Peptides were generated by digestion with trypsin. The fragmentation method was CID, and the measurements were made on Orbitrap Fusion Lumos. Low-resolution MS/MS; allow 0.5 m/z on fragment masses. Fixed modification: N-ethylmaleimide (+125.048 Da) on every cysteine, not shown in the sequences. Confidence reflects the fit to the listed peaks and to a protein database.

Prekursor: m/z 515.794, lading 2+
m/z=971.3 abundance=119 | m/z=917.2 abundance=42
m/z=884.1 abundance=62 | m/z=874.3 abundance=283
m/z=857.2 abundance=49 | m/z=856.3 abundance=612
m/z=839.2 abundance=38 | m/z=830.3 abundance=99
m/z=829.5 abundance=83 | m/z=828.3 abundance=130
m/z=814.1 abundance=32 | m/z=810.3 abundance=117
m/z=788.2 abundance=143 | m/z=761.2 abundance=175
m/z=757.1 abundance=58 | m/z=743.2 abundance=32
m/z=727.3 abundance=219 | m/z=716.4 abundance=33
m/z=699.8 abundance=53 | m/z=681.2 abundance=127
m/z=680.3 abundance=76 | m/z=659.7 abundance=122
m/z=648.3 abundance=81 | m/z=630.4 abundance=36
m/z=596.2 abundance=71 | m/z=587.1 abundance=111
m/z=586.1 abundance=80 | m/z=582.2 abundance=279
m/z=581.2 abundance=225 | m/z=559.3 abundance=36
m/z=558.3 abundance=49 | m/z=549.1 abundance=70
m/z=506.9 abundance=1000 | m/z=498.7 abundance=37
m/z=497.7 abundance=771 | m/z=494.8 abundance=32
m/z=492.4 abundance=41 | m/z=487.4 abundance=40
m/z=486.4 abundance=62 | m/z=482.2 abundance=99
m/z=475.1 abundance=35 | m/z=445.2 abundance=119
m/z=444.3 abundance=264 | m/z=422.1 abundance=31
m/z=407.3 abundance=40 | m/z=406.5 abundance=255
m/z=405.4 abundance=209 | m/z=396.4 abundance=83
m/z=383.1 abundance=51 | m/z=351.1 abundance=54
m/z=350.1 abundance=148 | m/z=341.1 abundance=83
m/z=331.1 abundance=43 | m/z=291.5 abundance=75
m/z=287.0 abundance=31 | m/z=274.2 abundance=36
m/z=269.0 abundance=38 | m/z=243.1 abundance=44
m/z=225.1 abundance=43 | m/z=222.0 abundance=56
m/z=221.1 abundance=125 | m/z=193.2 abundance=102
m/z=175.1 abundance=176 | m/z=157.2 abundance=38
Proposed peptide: RLIVGGMER
Probability: 0.99
Modifications: none
Intensity explained: 39%
Cleavages seen: 7 of 8
Neutral mass: 1029.573 Da
Order not fixed by the main ion series: none
Fragment matches:
m/z=971.3 abundance=119 assignment=none | m/z=917.2 abundance=42 assignment=none
m/z=884.1 abundance=62 assignment=none | m/z=874.3 abundance=283 assignment=y8
m/z=857.2 abundance=49 assignment=none | m/z=856.3 abundance=612 assignment=b8
m/z=839.2 abundance=38 assignment=b8-NH3 | m/z=830.3 abundance=99 assignment=none
m/z=829.5 abundance=83 assignment=none | m/z=828.3 abundance=130 assignment=a8
m/z=814.1 abundance=32 assignment=none | m/z=810.3 abundance=117 assignment=none
m/z=788.2 abundance=143 assignment=none | m/z=761.2 abundance=175 assignment=y7
m/z=757.1 abundance=58 assignment=none | m/z=743.2 abundance=32 assignment=y7-H2O
m/z=727.3 abundance=219 assignment=b7 | m/z=716.4 abundance=33 assignment=none
m/z=699.8 abundance=53 assignment=none | m/z=681.2 abundance=127 assignment=none
m/z=680.3 abundance=76 assignment=none | m/z=659.7 abundance=122 assignment=none
m/z=648.3 abundance=81 assignment=y6 | m/z=630.4 abundance=36 assignment=none
m/z=596.2 abundance=71 assignment=b6 | m/z=587.1 abundance=111 assignment=none
m/z=586.1 abundance=80 assignment=none | m/z=582.2 abundance=279 assignment=none
m/z=581.2 abundance=225 assignment=none | m/z=559.3 abundance=36 assignment=none
m/z=558.3 abundance=49 assignment=none | m/z=549.1 abundance=70 assignment=y5
m/z=506.9 abundance=1000 assignment=precursor-H2O(2+) | m/z=498.7 abundance=37 assignment=none
m/z=497.7 abundance=771 assignment=none | m/z=494.8 abundance=32 assignment=none
m/z=492.4 abundance=41 assignment=none | m/z=487.4 abundance=40 assignment=none
m/z=486.4 abundance=62 assignment=none | m/z=482.2 abundance=99 assignment=b4
m/z=475.1 abundance=35 assignment=y4-NH3 | m/z=445.2 abundance=119 assignment=none
m/z=444.3 abundance=264 assignment=none | m/z=422.1 abundance=31 assignment=none
m/z=407.3 abundance=40 assignment=none | m/z=406.5 abundance=255 assignment=none
m/z=405.4 abundance=209 assignment=none | m/z=396.4 abundance=83 assignment=none
m/z=383.1 abundance=51 assignment=b3 | m/z=351.1 abundance=54 assignment=none
m/z=350.1 abundance=148 assignment=none | m/z=341.1 abundance=83 assignment=none
m/z=331.1 abundance=43 assignment=none | m/z=291.5 abundance=75 assignment=none
m/z=287.0 abundance=31 assignment=y2-NH3 | m/z=274.2 abundance=36 assignment=none
m/z=269.0 abundance=38 assignment=none | m/z=243.1 abundance=44 assignment=none
m/z=225.1 abundance=43 assignment=none | m/z=222.0 abundance=56 assignment=none
m/z=221.1 abundance=125 assignment=none | m/z=193.2 abundance=102 assignment=none
m/z=175.1 abundance=176 assignment=y1 | m/z=157.2 abundance=38 assignment=none